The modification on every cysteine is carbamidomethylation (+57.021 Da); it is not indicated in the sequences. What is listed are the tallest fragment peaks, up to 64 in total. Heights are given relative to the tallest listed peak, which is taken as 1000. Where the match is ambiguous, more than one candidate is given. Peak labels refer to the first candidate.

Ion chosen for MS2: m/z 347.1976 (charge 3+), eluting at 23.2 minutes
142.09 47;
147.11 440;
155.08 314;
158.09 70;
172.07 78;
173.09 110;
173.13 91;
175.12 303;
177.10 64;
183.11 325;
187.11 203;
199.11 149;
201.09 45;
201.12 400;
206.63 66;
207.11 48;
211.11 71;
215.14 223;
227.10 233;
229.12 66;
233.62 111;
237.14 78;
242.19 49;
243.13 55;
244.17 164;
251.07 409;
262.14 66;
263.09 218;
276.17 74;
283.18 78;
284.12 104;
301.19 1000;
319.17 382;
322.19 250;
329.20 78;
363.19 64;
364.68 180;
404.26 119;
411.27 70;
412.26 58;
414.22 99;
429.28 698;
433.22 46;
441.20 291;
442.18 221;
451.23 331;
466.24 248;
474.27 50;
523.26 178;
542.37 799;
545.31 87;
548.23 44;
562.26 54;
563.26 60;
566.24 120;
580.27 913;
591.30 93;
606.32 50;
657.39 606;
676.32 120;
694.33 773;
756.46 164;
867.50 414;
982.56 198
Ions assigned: y1 +K (147.11), y2 +P (244.17), y3 +G (301.19), y4 +K (429.28), y5 +I (542.37), y6 +D (657.39), y6^2+ (329.20), y7 +V (756.46), y9 +PE (982.56), b2 +GP (155.08), b3 +E (284.12), y3-H2O (283.18), y4-H2O (411.27), y4-NH3^2+ (206.63), y8-H2O (867.50), int. PEVD (441.20)
Ranked matches:
* GPEVDIKGPK (0.50)
* GPEVDLKGPK (0.50)
Measured neutral mass: 1038.571 Da

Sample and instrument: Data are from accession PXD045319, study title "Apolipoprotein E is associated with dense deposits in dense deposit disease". Sample source (organism): Homo sapiens. Sample conditions: material: laser-microdissected glomeruli (FFPE kidney biopsy); clinical group: C3 glomerulonephritis. Protease used: trypsin.